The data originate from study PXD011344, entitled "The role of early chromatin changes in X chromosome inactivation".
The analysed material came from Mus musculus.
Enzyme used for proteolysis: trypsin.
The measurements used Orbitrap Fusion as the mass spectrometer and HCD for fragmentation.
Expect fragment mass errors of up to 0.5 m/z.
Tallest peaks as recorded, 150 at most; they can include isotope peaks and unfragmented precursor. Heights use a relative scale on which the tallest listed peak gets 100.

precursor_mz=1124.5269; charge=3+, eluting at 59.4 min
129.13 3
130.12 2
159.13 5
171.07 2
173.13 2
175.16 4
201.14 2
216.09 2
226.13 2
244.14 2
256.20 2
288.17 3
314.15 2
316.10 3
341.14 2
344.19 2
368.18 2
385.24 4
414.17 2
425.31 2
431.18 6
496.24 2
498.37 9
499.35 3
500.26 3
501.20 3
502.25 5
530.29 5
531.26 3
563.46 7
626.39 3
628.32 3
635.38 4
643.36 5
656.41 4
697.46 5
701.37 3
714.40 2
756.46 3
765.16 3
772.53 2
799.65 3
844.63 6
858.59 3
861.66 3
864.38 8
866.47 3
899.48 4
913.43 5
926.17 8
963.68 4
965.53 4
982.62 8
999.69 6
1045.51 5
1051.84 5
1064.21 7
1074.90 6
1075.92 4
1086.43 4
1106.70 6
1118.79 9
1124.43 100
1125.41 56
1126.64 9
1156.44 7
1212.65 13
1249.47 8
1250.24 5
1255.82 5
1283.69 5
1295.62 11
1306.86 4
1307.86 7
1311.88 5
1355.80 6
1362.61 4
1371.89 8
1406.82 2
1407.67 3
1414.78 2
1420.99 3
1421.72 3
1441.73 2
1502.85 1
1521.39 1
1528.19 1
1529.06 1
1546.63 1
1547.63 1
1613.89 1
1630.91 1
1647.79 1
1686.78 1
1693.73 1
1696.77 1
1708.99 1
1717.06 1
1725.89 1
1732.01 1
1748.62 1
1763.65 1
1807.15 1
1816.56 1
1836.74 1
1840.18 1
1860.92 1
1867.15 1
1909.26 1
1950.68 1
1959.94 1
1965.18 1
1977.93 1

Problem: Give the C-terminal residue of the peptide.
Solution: Arginine, i.e. R.

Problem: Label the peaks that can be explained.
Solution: imm. W 159.13 | y1 175.16 | y3²⁺ 201.14 | y2 288.17 | y4 498.37 | y4 iso1 499.35 | y10²⁺ 563.46 | y5 626.39 | b5 656.41 | y6 697.46 | b7 844.63 | y8 899.48 | y18²⁺ 913.43 | prec-H2O³⁺ 1118.79 | y11 1212.65 | y12 1283.69 | y14 1441.73 | b14 1546.63 | b14 iso1 1547.63

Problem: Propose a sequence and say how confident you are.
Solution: ERWALSTEDANASDPSAEGTASPESDAQPLIR
Confidence in the match: very high, 99%

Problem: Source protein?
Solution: Cytospin-B (Specc1, Q5SXY1), residues 195 to 226.

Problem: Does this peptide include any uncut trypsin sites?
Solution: The missed-cleavage count is 1, with no cut after R2.

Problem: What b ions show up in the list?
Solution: b5, b7 and b14.